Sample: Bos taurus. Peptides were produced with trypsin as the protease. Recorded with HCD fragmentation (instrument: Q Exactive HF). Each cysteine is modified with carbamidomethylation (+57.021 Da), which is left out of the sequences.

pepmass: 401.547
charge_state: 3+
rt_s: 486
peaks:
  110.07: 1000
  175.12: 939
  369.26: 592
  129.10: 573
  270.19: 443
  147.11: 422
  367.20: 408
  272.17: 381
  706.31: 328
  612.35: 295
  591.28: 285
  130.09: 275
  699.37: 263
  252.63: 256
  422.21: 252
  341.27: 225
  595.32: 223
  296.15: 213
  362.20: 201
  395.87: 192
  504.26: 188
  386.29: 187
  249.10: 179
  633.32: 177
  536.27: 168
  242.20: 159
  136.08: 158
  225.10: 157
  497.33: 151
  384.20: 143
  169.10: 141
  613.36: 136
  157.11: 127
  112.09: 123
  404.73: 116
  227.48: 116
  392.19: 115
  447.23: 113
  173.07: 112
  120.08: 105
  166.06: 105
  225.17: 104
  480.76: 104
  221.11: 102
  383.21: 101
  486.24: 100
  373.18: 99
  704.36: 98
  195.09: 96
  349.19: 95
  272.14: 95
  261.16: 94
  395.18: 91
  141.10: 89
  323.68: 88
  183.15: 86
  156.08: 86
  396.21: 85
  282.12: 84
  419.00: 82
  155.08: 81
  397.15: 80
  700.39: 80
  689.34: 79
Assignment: RIVQN(+0.98)SHGYK (confidence 0.99)
PTMs: deamidation on N5 | Theoretical neutral mass: 1201.6204 Da | Intensity explained: 56% | Protein: UDP-glucose 6-dehydrogenase (UGDH, P12378) | Location: 115-124 | Protein's organism: Bos taurus
Assigned peaks: imm H = 110.07 | imm R-NH3 = 112.09 | y1-H2O = 129.10 | y1-NH3 = 130.09 | imm Y = 136.08 | y1 = 147.11 | internal HG = 195.09 | a2 = 242.20 | y4^2 = 252.63 | b2 = 270.19 | internal SHG = 282.12 | y5^2 = 296.15 | a3 = 341.27 | y3-H2O = 349.19 | y3 = 367.20 | b3 = 369.26 | p-NH3^3 = 395.87 | internal N(+0.98)SHG = 397.15 | b8^2 = 447.23 | b4 = 497.33 | y4 = 504.26 | y5 = 591.28 | b5-NH3 = 595.32 | b5 = 612.35 | b6 = 699.37 | y6 = 706.31